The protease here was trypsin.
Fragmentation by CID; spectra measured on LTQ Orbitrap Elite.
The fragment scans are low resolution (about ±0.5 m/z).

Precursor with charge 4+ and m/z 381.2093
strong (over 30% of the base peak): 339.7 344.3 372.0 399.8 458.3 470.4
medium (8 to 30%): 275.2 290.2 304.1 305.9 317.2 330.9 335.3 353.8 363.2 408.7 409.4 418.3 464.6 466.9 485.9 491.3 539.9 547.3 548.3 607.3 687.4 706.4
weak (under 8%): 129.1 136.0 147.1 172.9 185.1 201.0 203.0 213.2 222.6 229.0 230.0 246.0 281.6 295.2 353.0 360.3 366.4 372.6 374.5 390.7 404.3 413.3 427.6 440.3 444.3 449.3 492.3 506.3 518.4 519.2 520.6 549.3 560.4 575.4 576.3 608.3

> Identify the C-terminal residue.
K (lysine).

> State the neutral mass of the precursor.
That works out to 1520.808 Da: (m/z − 1.00728) × 4.

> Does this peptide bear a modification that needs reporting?
The answer is no.

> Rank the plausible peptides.
#1 IKSDYVEPVTDKK, confident

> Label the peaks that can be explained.
136.0 Y immonium, 147.1 y1, 275.2 y2, 304.1 b5^2, 335.3 y6-H2O^2, 344.3 y6^2, 353.8 b6^2, 399.8 y7-H2O^2, 408.7 y7^2, 418.3 b7^2, 444.3 b4, 458.3 y8^2, 466.9 b8^2, 470.4 y12^3, 491.3 y4, 492.3 y4+i, 539.9 y9^2, 607.3 b5, 608.3 b5+i, 687.4 y6, 706.4 b6

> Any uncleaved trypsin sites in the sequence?
missed=2; after K2 and K12.

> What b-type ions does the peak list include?
b4, b5, b6, b7 and b8.